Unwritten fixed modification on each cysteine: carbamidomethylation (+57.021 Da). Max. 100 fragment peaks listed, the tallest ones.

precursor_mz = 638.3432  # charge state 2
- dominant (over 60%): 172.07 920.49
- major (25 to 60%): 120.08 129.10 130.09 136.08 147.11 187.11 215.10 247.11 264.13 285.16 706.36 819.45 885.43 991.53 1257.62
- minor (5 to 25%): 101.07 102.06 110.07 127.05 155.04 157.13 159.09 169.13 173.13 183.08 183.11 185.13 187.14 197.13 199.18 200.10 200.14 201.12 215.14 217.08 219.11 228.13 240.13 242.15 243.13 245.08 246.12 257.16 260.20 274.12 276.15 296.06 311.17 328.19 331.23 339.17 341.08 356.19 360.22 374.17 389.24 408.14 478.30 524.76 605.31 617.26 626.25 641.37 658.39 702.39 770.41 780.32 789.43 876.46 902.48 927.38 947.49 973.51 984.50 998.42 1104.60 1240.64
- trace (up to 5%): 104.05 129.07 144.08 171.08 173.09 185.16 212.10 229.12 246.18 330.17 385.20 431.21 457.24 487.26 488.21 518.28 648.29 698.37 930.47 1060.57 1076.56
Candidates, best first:
1) GNLATLTSELEK, 99%
Chemical formula: C54H94N14O21
Mass error: +0.0 ppm
Explained intensity: 41%
Cleavages seen: 10 of 11
Protein: Sarcolemma associated protein b isoform X1 (slmapb, A0A8M2B8Z6)
Residues: 142-153
Organism: Danio rerio
Measured neutral mass: 1274.672 Da
Peaks accounted for:
147.11,y1
276.15,y2
389.24,y3
518.28,y4
605.31,y5
706.36,y6
819.45,y7
920.49,y8
991.53,y9
172.07,b2
285.16,b3
356.19,b4
457.24,b5
129.10,y1-H2O
130.09,y1-NH3
902.48,y8-H2O
973.51,y9-H2O
487.26,y9-H2O++
155.04,b2-NH3
339.17,b4-NH3
144.08,a2
257.16,a3
330.17,internal SEL
431.21,internal LTSE
102.06,E immonium

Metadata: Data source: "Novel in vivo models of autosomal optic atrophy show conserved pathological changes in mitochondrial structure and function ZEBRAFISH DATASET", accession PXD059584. The sample was prepared from Danio rerio. The sample: material: larval heads. Enzyme: trypsin. The measurements were made on Q Exactive. Fragment peaks have been charge-reduced to 1+ wherever their charge could be determined.